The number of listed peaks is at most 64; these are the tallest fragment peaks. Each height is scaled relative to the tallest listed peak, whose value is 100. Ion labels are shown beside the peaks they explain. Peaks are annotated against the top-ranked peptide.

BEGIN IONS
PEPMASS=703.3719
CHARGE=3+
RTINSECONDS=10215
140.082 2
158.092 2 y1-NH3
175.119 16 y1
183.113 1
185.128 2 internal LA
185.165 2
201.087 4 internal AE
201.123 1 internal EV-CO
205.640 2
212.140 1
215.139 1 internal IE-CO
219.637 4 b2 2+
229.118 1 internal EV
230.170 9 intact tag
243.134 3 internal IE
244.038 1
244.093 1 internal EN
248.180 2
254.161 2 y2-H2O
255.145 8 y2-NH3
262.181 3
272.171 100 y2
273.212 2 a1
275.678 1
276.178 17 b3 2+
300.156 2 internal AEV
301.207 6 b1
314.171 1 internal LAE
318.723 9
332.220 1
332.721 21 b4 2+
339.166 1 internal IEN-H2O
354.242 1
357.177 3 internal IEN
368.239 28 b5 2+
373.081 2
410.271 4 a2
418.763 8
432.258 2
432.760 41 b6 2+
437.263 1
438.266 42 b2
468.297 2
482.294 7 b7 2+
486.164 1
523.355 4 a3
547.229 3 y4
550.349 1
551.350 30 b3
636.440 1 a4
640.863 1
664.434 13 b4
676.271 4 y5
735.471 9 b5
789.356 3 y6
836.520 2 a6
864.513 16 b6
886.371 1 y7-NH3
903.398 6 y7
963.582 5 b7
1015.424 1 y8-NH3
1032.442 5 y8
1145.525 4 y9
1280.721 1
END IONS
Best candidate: (+229.16)-AHLLAEVIENLEC(+57.02)DPR
Chance of being right: 0.99
Runners-up: none
Molecular formula: C88[13C]4H151N24[15N]O29S
Monoisotopic mass: 2107.0935 Da
Error: +0.2 ppm
Matched intensity: 90%
Organism: Homo sapiens
Neutral mass: 2107.094 Da

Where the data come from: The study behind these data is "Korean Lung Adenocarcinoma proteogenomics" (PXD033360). Sample: Homo sapiens. Conditions of this sample: material: lung tissue; clinical group: never-smoker lung adenocarcinoma without EGFR or ALK alteration; extract: tryptic peptides, high-pH reversed-phase fraction, global proteome; fraction: 21. Peptides were produced with trypsin as the protease. Spectra were recorded on Q Exactive using HCD fragmentation.